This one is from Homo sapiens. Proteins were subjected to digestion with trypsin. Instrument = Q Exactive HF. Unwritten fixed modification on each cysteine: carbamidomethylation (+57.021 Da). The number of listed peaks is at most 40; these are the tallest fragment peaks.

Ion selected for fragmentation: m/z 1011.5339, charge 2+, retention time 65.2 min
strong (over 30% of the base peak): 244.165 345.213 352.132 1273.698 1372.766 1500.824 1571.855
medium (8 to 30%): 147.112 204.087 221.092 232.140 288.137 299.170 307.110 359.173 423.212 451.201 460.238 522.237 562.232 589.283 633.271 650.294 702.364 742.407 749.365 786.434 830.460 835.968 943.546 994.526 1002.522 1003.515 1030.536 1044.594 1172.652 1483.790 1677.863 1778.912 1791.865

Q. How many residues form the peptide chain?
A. 18 residues in total.

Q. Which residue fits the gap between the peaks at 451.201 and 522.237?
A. With a residue mass of 71.037, alanine (A) matches the gap of 71.036.

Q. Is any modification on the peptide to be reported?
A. No.

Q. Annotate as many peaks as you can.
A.
  147.112 y1
  244.165 y2
  345.213 y3
  460.238 y4
  589.283 y5
  702.364 y6
  830.460 y7
  943.546 y8
  1044.594 y9
  1172.652 y10
  1273.698 y11
  1372.766 y12
  1500.824 y13
  1571.855 y14
  786.434 y14²⁺
  835.968 y15²⁺
  221.092 b2
  352.132 b3
  451.201 b4
  522.237 b5
  650.294 b6
  749.365 b7
  1677.863 b15
  1778.912 b16
  1483.790 y13-NH3
  742.407 y13-NH3²⁺
  633.271 b6-NH3
  1002.522 precursor-H2O²⁺
  288.137 int GMV
  299.170 int VAQ
  359.173 int GMVA

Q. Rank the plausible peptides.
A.
- YGMVAQVTQTLKLEDTPK (firm)

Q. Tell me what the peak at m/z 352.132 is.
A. At m/z 352.132 the ion is b3, which denotes the first 3 residues (YGM), charge 1+.

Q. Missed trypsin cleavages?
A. No cut occurred after K12, so the count is 1.

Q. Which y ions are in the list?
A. y1, y2, y3, y4, y5, y6, y7, y8, y9, y10, y11, y12, y13, y14 and y15.